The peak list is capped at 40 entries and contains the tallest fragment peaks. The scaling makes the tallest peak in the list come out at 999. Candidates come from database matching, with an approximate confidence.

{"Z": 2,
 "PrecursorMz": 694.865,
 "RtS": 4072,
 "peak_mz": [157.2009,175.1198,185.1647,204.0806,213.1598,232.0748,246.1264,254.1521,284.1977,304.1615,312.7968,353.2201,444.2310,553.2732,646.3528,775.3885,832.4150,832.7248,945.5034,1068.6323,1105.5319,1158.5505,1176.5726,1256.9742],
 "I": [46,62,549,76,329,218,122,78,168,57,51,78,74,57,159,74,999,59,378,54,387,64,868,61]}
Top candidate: VIAC(+57.02)IGETLQER (99%)
Formula: C58H101N17O20S
Backbone bonds with an ion: 8 of 11
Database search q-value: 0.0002
From protein: Triosephosphate isomerase (RvY_15542-1, A0A1D1VWH4)
Precursor neutral mass: 1387.715 Da
Stretches of unproven order: V1-I2, T8-Q10
What each peak is: y7 832.4150; y10 1176.5726; a2 185.1647; y9 1105.5319; y8 945.5034; b2 213.1598; internal-AC(+57.02) 232.0748; b3 284.1977; y5 646.3528; internal-AC(+57.02)-CO 204.0806; y6 775.3885; b4 444.2310; y10-H2O 1158.5505; y1 175.1198; y2 304.1615; y9²⁺ 553.2732

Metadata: Species in the dataset: Ramazzottius varieornatus and Hypsibius exemplaris. Recorded for this sample: material: storage cells; treatment: starved 48 h. Protease for the digest: trypsin. Instrument = Orbitrap Exploris 480; fragmentation = HCD.